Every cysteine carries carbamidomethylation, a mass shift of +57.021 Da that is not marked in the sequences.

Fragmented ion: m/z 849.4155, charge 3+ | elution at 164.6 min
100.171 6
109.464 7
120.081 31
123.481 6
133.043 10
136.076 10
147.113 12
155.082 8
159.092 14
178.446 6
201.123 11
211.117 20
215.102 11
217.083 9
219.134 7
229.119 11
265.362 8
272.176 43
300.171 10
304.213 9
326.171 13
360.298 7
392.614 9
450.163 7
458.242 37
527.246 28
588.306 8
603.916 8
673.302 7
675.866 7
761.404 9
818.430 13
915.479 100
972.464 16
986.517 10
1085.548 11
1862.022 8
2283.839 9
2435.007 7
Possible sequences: {"WITEAEELLVDTCAPGGSLDLEK": "highly likely"}
Monoisotopic mass: 2545.2258 Da; Error: -0.4 ppm; Explained intensity: 65%; Cleavages seen: 8 of 22; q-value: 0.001; Cleavage: one end was not made by the enzyme
Ions assigned:
100.171 6 unknown
109.464 7 unknown
120.081 31 unknown
123.481 6 unknown
133.043 10 imm. C(cam)
136.076 10 unknown
147.113 12 y1
155.082 8 int. PG
159.092 14 imm. W
178.446 6 unknown
201.123 11 int. SL
211.117 20 unknown
215.102 11 int. VD
217.083 9 int. DT
219.134 7 unknown
229.119 11 int. LD
265.362 8 unknown
272.176 43 a2
300.171 10 b2
304.213 9 unknown
326.171 13 unknown
360.298 7 unknown
392.614 9 unknown
450.163 7 unknown
458.242 37 y9^2
527.246 28 int. PGGSLD
588.306 8 unknown
603.916 8 unknown
673.302 7 y13-NH3^2
675.866 7 unknown
761.404 9 y7
818.430 13 y8
915.479 100 y9
972.464 16 b8
986.517 10 y10
1085.548 11 b9
1862.022 8 unknown
2283.839 9 unknown
2435.007 7 unknown

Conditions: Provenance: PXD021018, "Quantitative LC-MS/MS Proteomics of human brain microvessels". Source species: Homo sapiens. Sample conditions: material: brain microvessels; extract: tryptic peptides (FASP). Digestion enzyme: trypsin. Acquisition: HCD on Q Exactive HF.